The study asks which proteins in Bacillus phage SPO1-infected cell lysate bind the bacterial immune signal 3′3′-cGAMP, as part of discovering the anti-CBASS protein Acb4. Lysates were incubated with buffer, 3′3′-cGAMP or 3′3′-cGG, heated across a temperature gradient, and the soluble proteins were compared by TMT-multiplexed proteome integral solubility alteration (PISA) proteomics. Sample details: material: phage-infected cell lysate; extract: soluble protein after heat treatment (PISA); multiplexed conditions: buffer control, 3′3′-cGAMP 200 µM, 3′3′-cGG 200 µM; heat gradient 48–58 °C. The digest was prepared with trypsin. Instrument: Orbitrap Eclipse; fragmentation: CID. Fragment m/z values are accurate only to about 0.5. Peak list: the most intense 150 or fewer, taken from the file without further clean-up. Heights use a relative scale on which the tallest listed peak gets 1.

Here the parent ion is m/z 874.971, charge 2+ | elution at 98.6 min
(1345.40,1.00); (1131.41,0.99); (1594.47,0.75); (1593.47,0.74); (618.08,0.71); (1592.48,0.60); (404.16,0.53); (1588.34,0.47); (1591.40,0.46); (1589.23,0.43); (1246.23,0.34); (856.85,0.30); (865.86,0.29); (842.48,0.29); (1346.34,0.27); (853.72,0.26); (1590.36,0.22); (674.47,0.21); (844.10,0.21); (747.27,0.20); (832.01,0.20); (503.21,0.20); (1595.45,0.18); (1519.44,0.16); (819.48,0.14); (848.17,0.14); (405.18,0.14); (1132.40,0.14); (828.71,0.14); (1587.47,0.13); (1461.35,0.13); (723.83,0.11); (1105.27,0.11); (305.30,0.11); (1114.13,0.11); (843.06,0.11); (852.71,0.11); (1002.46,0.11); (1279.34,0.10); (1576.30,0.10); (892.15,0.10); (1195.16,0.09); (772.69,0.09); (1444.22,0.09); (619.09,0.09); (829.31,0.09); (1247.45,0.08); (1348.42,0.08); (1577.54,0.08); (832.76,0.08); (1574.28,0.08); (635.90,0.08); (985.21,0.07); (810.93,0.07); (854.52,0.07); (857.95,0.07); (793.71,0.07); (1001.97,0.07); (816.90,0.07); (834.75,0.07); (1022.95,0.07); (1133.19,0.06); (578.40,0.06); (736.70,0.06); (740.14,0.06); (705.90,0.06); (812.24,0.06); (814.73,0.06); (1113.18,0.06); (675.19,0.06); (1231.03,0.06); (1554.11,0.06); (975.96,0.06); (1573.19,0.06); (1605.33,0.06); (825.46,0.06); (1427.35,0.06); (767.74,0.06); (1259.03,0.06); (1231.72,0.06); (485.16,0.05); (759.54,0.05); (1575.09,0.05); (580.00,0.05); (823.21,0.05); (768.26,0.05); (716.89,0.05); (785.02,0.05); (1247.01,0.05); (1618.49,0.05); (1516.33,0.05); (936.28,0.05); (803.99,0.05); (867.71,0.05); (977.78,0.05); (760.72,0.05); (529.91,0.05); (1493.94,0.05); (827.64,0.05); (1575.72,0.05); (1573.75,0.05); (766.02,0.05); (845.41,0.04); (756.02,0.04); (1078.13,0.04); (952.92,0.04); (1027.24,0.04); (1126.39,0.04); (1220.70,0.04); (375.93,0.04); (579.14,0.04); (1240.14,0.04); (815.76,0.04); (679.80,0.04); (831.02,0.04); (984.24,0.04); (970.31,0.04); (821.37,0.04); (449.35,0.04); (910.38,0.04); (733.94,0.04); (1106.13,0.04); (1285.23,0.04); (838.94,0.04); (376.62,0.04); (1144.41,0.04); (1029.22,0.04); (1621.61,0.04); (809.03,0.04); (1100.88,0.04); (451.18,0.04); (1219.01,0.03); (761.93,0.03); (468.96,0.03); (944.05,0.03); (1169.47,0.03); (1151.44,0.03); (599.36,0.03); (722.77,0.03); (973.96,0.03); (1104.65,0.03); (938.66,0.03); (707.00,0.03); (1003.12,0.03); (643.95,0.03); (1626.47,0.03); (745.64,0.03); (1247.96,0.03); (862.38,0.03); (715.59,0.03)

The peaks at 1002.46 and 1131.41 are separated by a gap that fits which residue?
That is a gap of 128.95, so it matches glutamate (E) (residue mass 129.04).

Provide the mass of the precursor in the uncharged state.
Neutral mass = 2 × (m/z − 1.00728) = 1747.927 Da.

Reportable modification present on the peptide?
Yes, record a TMTpro tag on the N-terminus.

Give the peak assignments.
| m/z | ion |
|---|---|
| 1002.46 | y8 |
| 1131.41 | y9 +E |
| 1345.40 | y11 +VD |
| 404.16 | b1 +(tmtpro)-V |
| 503.21 | b2 +V |
| 618.08 | b3 +D |
| 747.27 | b4 +E |
| 1348.42 | b9 |
| 485.16 | b2-H2O |
| 865.86 | prec-H2O++ |
| 405.18 | b1 M+1 |
| 619.09 | b3 M+1 |
| 1132.40 | y9 M+1 |
| 1346.34 | y11 M+1 |

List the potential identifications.
(tmtpro)-VVDEETQNELLR (0.99)